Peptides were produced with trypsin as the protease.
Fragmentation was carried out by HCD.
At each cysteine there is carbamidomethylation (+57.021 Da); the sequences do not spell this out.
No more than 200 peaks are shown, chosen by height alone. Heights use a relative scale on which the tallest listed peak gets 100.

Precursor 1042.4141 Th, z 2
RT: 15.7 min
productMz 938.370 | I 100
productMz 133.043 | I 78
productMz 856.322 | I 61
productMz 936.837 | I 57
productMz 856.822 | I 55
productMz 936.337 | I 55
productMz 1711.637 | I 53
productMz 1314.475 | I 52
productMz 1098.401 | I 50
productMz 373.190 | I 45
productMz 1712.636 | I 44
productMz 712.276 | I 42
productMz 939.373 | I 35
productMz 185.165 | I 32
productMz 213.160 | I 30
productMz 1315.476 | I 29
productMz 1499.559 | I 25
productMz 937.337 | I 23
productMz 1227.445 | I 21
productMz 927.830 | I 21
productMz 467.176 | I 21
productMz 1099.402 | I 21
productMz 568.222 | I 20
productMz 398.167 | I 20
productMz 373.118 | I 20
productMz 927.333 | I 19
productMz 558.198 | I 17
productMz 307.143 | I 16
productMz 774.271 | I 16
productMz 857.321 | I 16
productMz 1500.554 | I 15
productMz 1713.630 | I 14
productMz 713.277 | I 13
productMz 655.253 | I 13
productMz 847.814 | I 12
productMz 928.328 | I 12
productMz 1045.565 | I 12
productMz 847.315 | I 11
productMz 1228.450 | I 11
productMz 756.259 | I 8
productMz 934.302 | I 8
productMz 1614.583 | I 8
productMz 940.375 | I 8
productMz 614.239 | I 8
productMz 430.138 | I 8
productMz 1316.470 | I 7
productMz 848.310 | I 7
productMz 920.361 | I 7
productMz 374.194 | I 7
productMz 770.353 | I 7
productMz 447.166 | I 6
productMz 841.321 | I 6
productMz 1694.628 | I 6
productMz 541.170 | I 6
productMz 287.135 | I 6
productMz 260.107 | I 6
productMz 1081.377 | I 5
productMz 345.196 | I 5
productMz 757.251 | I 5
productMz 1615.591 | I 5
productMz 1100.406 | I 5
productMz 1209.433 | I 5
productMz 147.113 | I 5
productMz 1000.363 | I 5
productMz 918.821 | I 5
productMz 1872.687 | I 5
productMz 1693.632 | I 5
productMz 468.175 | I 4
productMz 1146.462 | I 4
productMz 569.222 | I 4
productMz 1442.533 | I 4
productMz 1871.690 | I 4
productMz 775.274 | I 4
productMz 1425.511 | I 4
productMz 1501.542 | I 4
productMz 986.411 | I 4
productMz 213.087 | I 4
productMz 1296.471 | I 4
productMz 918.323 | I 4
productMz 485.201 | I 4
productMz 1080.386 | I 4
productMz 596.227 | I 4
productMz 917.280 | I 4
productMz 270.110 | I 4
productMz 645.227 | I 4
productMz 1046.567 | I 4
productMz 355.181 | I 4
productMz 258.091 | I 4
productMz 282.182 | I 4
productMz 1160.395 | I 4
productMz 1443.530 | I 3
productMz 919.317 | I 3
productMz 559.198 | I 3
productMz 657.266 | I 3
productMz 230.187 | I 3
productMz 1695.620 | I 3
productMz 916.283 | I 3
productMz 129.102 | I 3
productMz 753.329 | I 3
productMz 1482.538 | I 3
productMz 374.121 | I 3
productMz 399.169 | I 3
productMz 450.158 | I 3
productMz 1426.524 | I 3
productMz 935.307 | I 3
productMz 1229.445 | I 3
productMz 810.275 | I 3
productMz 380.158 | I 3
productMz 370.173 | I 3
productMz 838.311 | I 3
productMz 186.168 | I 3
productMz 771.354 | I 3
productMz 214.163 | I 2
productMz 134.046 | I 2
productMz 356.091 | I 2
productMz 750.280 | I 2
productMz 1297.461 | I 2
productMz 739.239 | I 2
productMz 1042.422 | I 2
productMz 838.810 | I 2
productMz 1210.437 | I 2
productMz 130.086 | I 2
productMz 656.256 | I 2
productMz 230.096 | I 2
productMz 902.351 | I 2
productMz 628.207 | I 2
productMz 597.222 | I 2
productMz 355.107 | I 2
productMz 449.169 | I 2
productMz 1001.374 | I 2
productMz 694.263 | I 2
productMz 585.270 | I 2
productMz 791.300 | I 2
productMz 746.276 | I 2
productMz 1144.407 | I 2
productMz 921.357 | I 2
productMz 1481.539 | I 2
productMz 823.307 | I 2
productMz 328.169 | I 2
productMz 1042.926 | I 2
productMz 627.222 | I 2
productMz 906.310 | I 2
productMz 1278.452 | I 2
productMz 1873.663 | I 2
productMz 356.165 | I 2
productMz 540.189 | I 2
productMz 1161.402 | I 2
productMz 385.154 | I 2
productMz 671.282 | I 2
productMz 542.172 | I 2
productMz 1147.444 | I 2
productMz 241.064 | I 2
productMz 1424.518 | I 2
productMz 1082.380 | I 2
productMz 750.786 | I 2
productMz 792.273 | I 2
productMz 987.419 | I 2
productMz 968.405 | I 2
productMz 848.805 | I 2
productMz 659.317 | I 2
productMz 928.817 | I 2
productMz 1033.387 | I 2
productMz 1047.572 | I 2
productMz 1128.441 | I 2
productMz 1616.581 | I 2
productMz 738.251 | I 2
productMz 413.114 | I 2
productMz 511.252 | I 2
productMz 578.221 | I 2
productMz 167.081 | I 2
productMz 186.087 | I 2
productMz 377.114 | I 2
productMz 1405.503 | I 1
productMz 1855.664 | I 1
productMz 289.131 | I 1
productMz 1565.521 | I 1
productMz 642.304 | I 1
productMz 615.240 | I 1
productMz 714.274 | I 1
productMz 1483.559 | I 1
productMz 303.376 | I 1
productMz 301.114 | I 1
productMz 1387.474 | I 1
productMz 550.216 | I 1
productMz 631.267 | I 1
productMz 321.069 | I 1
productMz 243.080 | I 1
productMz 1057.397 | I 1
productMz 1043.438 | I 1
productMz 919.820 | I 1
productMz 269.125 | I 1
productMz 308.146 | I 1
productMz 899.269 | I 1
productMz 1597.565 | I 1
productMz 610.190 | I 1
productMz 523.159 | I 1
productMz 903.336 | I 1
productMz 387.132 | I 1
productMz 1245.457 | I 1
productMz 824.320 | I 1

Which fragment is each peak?
938.37  y8
133.04  immonium C(cam)
856.32  y15++
936.84  y16++ isotope
856.82  y15++ isotope
936.34  y16++
1711.64  y15
1314.48  y11
1098.40  y9
373.19  b3
1712.64  y15 isotope
712.28  y6
939.37  y8 isotope
185.17  a2
213.16  b2
1315.48  y11 isotope
1499.56  y13
937.34  y16++ 2nd isotope
1227.45  y10
927.83  y16-H2O++ isotope
467.18  y3
1099.40  y9 isotope
568.22  y4
398.17  int(PDGQ)
373.12  int(CPD)
927.33  y16-H2O++
307.14  y2
857.32  y15++ 2nd isotope
1500.55  y13 isotope
1713.63  y15 2nd isotope
713.28  y6 isotope
655.25  y5
847.81  y15-H2O++ isotope
928.33  y16-H2O++ 2nd isotope
847.32  y15-H2O++
1228.45  y10 isotope
1614.58  y14
940.38  y8 2nd isotope
614.24  int(PDGQSE)
430.14  int(CPDG)
1316.47  y11 2nd isotope
848.31  y15-H2O++ 2nd isotope
920.36  y8-H2O
374.19  b3 isotope
770.35  b7
841.32  y7
1694.63  y15-H2O isotope
260.11  int(VC)
1081.38  y9-NH3
345.20  a3
1615.59  y14 isotope
1100.41  y9 2nd isotope
1209.43  y10-H2O
147.11  y1
1693.63  y15-H2O
468.18  y3 isotope
1146.46  b10
569.22  y4 isotope
1442.53  y12
1425.51  y12-NH3
213.09  int(PD)
1296.47  y11-H2O
485.20  int(PDGQS)
1080.39  y9-H2O
270.11  int(PDG)
355.18  b3-H2O
258.09  int(CP)
1443.53  y12 isotope
1695.62  y15-H2O 2nd isotope
129.10  y1-H2O
753.33  b7-NH3
1482.54  y13-NH3
374.12  int(CPD) isotope
399.17  int(PDGQ) isotope
1426.52  y12-NH3 isotope
1229.45  y10 2nd isotope
186.17  a2 isotope
771.35  b7 isotope
214.16  b2 isotope
134.05  immonium C(cam) isotope
750.28  y13++
1210.44  y10-H2O isotope
130.09  y1-NH3
656.26  y5 isotope
230.10  int(CP-CO)
694.26  y6-H2O
585.27  b5
921.36  y8-H2O isotope
1481.54  y13-H2O
823.31  y7-H2O
1424.52  y12-H2O
1082.38  y9-NH3 isotope
750.79  y13++ isotope
968.41  b9-H2O
848.81  y15-H2O++ 3rd isotope
1128.44  b10-H2O
1616.58  y14 2nd isotope
186.09  int(GQ)
377.11  int(SEC)
289.13  y2-H2O
615.24  int(PDGQSE) isotope
714.27  y6 2nd isotope
301.11  int(DGQ)
550.22  y4-H2O
321.07  int(CC)
308.15  y2 isotope
1597.57  y14-NH3
387.13  int(ECP)

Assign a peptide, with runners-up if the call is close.
* IVCPDGQSECPEGSTCCK (99%)

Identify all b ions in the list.
b2, b3, b5, b7 and b10.

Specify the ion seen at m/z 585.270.
m/z 585.270: b5, the first 5 residues (IVCPD), charge 1+.

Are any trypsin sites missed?
No, none.